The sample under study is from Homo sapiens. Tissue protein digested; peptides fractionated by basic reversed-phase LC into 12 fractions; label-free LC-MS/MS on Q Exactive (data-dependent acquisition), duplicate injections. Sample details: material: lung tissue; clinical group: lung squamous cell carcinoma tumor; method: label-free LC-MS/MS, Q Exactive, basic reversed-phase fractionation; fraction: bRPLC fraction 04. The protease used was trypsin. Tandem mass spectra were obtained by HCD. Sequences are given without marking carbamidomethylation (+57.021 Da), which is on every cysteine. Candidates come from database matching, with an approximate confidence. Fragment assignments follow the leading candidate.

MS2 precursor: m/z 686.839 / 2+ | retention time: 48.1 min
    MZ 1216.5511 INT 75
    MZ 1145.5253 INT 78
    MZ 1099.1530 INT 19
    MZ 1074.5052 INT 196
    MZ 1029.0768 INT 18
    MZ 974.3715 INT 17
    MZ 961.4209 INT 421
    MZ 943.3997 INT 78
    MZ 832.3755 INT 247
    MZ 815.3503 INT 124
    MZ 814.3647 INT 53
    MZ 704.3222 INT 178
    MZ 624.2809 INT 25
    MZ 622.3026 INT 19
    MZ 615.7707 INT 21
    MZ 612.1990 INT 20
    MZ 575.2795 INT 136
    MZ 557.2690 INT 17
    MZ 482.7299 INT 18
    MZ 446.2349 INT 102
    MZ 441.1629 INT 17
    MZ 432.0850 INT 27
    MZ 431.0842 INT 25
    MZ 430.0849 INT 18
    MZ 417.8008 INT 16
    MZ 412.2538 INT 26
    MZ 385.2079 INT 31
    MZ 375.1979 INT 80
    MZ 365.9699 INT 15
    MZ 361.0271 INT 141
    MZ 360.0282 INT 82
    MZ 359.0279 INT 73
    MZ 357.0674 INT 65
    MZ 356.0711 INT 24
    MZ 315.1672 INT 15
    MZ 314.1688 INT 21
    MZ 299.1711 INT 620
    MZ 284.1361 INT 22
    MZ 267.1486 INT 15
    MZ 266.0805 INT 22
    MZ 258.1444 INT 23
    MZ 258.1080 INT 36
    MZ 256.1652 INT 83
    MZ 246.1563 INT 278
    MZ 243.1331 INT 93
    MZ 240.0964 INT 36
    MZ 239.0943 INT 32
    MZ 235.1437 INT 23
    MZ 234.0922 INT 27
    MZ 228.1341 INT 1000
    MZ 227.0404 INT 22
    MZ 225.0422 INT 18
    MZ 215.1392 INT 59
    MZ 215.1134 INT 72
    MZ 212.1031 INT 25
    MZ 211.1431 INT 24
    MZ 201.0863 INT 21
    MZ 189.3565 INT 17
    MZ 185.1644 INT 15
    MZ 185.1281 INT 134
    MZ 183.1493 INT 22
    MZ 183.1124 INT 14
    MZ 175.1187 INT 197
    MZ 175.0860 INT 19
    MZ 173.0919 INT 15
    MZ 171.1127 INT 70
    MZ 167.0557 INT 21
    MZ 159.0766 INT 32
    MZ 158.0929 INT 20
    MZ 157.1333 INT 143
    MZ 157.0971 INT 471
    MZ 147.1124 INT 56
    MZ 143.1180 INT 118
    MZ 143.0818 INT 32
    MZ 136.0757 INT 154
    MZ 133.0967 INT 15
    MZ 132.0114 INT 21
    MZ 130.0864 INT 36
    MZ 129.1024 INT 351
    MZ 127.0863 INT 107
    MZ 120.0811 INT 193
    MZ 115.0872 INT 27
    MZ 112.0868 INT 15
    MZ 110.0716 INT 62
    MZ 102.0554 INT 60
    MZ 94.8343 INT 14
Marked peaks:
* 175.12 = y1
* 246.16 = y2
* 375.20 = y3
* 446.23 = y4
* 575.28 = y5
* 704.32 = y6
* 832.38 = y7
* 961.42 = y8
* 1074.51 = y9
* 157.10 = b1
* 228.13 = b2
* 299.17 = b3
* 412.25 = b4
* 158.09 = y1-NH3
* 557.27 = y5-H2O
* 814.36 = y7-H2O
* 815.35 = y7-NH3
* 129.10 = a1
* 115.09 = AA-CO internal
* 143.08 = AA internal
* 157.13 = AL-CO internal
* 173.09 = EA-CO internal
* 185.13 = AL internal
* 201.09 = EA internal
* 215.14 = LE-CO internal
* 240.10 = EQ-H2O internal
* 243.13 = LE internal
* 256.17 = AAL internal
* 258.11 = EQ internal
* 314.17 = ALE internal
* 385.21 = AALE internal
* 102.06 = Imm-E
* 112.09 = Imm-R-NH3
Suggested sequence: (carb)-LAALEQEEAEAR
Estimated probability: 99%
Alternatives: none close
Modifications: carbamylation on the N-terminus
Theoretical neutral mass: 1371.6630 Da
Explained intensity: 71%
From protein: Periplakin (PPL, O60437)
Position in protein: 1427-1438
Species: Homo sapiens
Precursor neutral mass: 1371.663 Da
Order not fixed by the main ion series: none